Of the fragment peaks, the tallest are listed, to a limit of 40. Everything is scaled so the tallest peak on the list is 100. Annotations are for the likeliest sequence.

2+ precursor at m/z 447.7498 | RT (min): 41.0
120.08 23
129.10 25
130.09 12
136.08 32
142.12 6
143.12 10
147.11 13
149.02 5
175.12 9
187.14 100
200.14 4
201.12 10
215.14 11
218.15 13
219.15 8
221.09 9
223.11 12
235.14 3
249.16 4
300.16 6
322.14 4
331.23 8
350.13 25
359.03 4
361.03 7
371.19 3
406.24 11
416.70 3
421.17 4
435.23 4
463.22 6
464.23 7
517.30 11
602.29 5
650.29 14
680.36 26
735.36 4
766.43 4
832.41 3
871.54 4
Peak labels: 147.11: y1 | 218.15: y2 | 331.23: y3 | 517.30: y5 | 680.36: y6 | 215.14: b2 | 435.23: b4 | 129.10: y1-H2O | 130.09: y1-NH3 | 200.14: y2-H2O | 201.12: y2-NH3 | 187.14: a2 | 221.09: YG internal | 300.16: GEI internal | 350.13: YGE internal | 371.19: GEIA internal | 463.22: LYGE internal | 136.08: immonium Y
Candidate: TLYGEIAK (prob. 0.99)
Modified residues: none | Formula: C41H67N9O13 | Monoisotopic mass: 893.4858 Da | Error: -0.9 ppm | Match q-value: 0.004 | Measured neutral mass: 893.485 Da | Peptide ends: one end was not made by the enzyme

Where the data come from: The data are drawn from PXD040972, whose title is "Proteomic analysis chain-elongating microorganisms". Experimental condition: organism: Clostridium kluyveri-dominated enrichment culture; material: cell pellet; medium: mineral medium. Digestion of the proteins employed trypsin. Spectra were recorded on Q Exactive using HCD fragmentation.